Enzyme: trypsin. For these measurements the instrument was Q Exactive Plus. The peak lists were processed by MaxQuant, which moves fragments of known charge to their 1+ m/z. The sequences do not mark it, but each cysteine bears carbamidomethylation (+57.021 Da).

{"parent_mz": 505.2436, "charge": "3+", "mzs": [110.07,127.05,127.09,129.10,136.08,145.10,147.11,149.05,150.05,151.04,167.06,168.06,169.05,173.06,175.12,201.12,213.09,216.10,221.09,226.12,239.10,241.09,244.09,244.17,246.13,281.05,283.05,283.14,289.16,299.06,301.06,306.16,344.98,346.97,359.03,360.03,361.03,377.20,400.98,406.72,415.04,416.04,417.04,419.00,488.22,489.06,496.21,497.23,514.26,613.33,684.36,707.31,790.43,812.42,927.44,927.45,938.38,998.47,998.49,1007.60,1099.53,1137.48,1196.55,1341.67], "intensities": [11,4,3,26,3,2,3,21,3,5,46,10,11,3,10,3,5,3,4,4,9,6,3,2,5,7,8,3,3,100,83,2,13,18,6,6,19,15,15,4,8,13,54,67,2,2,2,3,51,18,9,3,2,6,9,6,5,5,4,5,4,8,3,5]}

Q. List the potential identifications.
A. GDKNTADGAAVHAMR
Probability: 0.99
Alternative assignments: none close

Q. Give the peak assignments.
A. 514.26 -> y4, 613.33 -> y5, 377.20 -> y3, 110.07 -> imm H, 175.12 -> y1, 684.36 -> y6, 812.42 -> y8, 927.45 -> y9, 1341.67 -> y13, 406.72 -> y8++, 1099.53 -> y11, 998.49 -> y10, 173.06 -> b2, 497.23 -> y4-NH3, 1196.55 -> y12-NH3, 283.14 -> b3-H2O, 306.16 -> y2

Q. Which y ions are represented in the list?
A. y1, y2, y3, y4, y5, y6, y8, y9, y10, y11 and y13.

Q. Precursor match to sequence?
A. Compared with the calculated m/z (505.2441), the error amounts to -0.9 ppm.

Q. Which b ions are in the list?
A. b2.

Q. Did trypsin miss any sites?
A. 1, located after K3.